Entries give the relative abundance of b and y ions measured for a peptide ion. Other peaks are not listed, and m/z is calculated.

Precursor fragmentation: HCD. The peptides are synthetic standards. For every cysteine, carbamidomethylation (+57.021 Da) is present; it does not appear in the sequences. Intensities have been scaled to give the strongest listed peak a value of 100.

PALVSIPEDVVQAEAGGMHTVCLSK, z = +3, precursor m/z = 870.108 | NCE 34
147.113 (13%) [y1] 169.097 (83%) [b2] 234.145 (14%) [y2] 282.181 (100%) [b3]
347.229 (4%) [y3] 381.250 (26%) [b4] 468.282 (20%) [b5] 507.260 (17%) [y4]
581.366 (5%) [b6] 606.328 (6%) [y5] 707.376 (14%) [y6] 794.385 (7%) [y15 2+]
844.435 (12%) [y7] 901.432 (3%) [y17 2+] 922.488 (7%) [b9] 1014.480 (10%) [y19 2+]
1021.556 (2%) [b10] 1032.496 (5%) [y9] 1089.518 (15%) [y10] 1160.555 (19%) [y11]
1289.598 (11%) [y12] 1360.635 (20%) [y13] 1488.693 (8%) [y14] 1587.762 (7%) [y15]

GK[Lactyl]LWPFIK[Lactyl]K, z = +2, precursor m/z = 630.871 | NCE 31
147.113 (19%) [y1] 258.145 (100%) [b2] 347.229 (25%) [y2] 352.721 (2%) [y5 2+]
371.229 (35%) [b3] 460.313 (13%) [y3] 557.308 (21%) [b4] 607.381 (4%) [y4]
704.434 (58%) [y5] 890.513 (33%) [y6] 1003.598 (11%) [y7] 1114.630 (2%) [b8]

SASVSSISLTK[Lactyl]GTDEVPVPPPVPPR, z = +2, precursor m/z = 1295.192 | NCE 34
175.119 (26%) [y1] 369.224 (35%) [y3] 759.451 (100%) [y7] 955.572 (67%) [y9]
1054.641 (14%) [y10] 1183.683 (13%) [y11] 1456.779 (43%) [y14] 1656.896 (14%) [y15]
1757.943 (19%) [y16]

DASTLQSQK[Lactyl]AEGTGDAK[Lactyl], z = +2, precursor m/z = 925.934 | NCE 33
187.071 (17%) [b2] 219.134 (100%) [y1] 274.103 (10%) [b3] 290.171 (63%) [y2]
375.151 (6%) [b4] 405.198 (7%) [y3] 462.219 (12%) [y4] 488.235 (11%) [b5]
563.267 (8%) [y5] 616.294 (12%) [b6] 620.289 (21%) [y6] 749.331 (13%) [y7]
820.368 (7%) [y8] 1031.500 (8%) [b9]

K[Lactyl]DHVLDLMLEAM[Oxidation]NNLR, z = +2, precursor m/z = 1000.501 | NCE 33
175.119 (97%) [y1] 288.203 (6%) [y2] 316.150 (6%) [b2] 453.209 (7%) [b3]
665.362 (8%) [b5] 1337.677 (100%) [b11] 1448.724 (10%) [y12]

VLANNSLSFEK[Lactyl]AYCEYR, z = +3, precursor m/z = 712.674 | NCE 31
175.119 (29%) [y1] 213.160 (7%) [b2] 284.197 (1%) [b3] 338.182 (13%) [y2]
467.225 (4%) [y3] 595.761 (1%) [y8 2+] 599.315 (10%) [b6] 638.333 (1%) [b11 2+]
712.399 (100%) [b7] 799.431 (1%) [b8] 861.356 (1%) [y6] 946.499 (1%) [b9]
1018.973 (2%) [y16 2+] 1075.542 (4%) [b10]

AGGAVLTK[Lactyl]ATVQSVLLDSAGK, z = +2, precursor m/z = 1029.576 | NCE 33
129.066 (9%) [b2] 147.113 (25%) [y1] 186.087 (55%) [b3] 204.134 (21%) [y2]
257.124 (100%) [b4] 275.171 (14%) [y3] 356.193 (48%) [b5] 362.203 (42%) [y4]
469.277 (20%) [b6] 477.230 (49%) [y5] 570.325 (12%) [b7] 590.314 (31%) [y6]
703.398 (59%) [y7] 802.467 (19%) [y8] 889.499 (36%) [y9] 1017.557 (25%) [y10]
1116.626 (25%) [y11] 1217.674 (48%) [y12] 1288.711 (52%) [y13] 1488.827 (12%) [y14]
1589.875 (34%) [y15] 1702.958 (11%) [y16]

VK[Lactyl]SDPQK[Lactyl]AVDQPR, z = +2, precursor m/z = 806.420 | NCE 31
175.119 (14%) [y1] 272.172 (24%) [y2] 300.192 (87%) [b2] 387.224 (20%) [b3]
400.230 (37%) [y3] 502.251 (25%) [b4] 507.272 (1%) [y8 2+] 515.257 (22%) [y4]
555.799 (29%) [y9 2+] 613.312 (3%) [y10 2+] 614.326 (25%) [y5] 685.363 (29%) [y6]
727.362 (4%) [b6] 756.886 (1%) [y12 2+] 885.479 (17%) [y7] 927.478 (4%) [b7]
998.515 (1%) [b8] 1013.537 (9%) [y8] 1097.584 (1%) [b9] 1110.590 (100%) [y9]
1212.611 (1%) [b10] 1225.617 (19%) [y10] 1312.649 (58%) [y11]

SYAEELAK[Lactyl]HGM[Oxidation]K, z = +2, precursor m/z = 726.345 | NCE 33
147.113 (29%) [y1] 251.103 (100%) [b2] 294.148 (6%) [y2] 322.140 (47%) [b3]
351.170 (21%) [y3] 380.195 (4%) [y6 2+] 451.182 (14%) [b4] 488.229 (38%) [y4]
501.258 (5%) [y8 2+] 565.779 (9%) [y9 2+] 580.225 (10%) [b5] 601.298 (17%) [y10 2+]
682.829 (5%) [y11 2+] 688.345 (24%) [y5] 693.309 (5%) [b6] 759.382 (50%) [y6]
872.466 (31%) [y7] 1001.508 (26%) [y8] 1130.551 (47%) [y9] 1201.588 (41%) [y10]
1305.578 (5%) [b11]

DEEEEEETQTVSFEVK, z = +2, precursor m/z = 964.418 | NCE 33
147.113 (32%) [y1] 245.077 (100%) [b2] 375.224 (27%) [y3] 609.324 (81%) [y5]
708.393 (35%) [y6] 809.440 (31%) [y7] 937.499 (33%) [y8] 1038.547 (55%) [y9]
1167.589 (34%) [y10] 1296.632 (31%) [y11] 1425.674 (27%) [y12]

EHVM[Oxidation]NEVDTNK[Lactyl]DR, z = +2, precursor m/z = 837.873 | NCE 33
175.119 (35%) [y1] 267.109 (100%) [b2] 290.146 (7%) [y2] 366.177 (43%) [b3]
604.305 (4%) [y4] 705.353 (32%) [y5] 820.380 (25%) [y6] 919.448 (20%) [y7]
1048.491 (7%) [y8] 1162.533 (15%) [y9] 1309.569 (7%) [y10] 1408.637 (6%) [y11]

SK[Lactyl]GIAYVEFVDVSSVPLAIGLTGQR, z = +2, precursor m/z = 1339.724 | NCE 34
175.119 (37%) [y1] 345.177 (49%) [b3] 631.352 (26%) [y6] 1025.610 (100%) [y10]
1211.711 (21%) [y12] 1298.743 (53%) [y13] 1397.811 (40%) [y14] 1512.838 (31%) [y15]
1611.906 (14%) [y16] 1888.017 (18%) [y18]